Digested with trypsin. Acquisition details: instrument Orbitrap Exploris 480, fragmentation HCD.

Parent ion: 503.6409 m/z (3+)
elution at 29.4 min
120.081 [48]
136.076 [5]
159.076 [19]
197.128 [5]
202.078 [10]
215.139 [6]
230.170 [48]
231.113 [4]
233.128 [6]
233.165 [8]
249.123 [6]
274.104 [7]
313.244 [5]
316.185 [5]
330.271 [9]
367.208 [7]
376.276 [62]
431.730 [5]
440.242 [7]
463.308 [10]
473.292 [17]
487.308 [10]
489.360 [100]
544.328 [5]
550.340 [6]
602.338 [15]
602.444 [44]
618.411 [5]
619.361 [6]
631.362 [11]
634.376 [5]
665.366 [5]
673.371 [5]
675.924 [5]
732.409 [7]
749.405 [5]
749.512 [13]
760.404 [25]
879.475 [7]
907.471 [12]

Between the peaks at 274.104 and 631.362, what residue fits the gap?
Subtraction gives 357.258, which matches the residue mass of lysine (K) with a TMT 6/10/11-plex tag (357.258).

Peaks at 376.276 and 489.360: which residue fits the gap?
The spacing comes out at 113.084. That corresponds to leucine or isoleucine (L/I), residue mass 113.084.

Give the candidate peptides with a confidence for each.
SADK(+229.16)EFILK(+229.16)
How sure: confident, 99%
Could also be: none

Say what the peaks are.
489.360 y2 | 376.276 y1 | 230.170 whole tag | 120.081 immonium F | 602.444 y3 | 760.404 b5 | 159.076 b2 | 473.292 int DK(+229.16) | 602.338 int DK(+229.16)E | 749.512 y4 | 907.471 b6 | 631.362 b4 | 487.308 int K(+229.16)E | 274.104 b3 | 732.409 a5 | 879.475 a6 | 316.185 b4++ | 618.411 y6++ | 544.328 int ADK(+229.16) | 749.405 int DK(+229.16)EF | 675.924 y7++ | 673.371 int ADK(+229.16)E | 634.376 int K(+229.16)EF

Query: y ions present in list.
y1, y2, y3, y4, y6 and y7.

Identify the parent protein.
Outer membrane protein assembly factor BamD (bamD, A0A411DPC5, Chryseobacterium indologenes), residues 27 to 35.

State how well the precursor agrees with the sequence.
We calculate m/z 503.6411, so the error is -0.5 ppm.

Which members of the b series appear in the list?
b2, b3, b4, b5 and b6.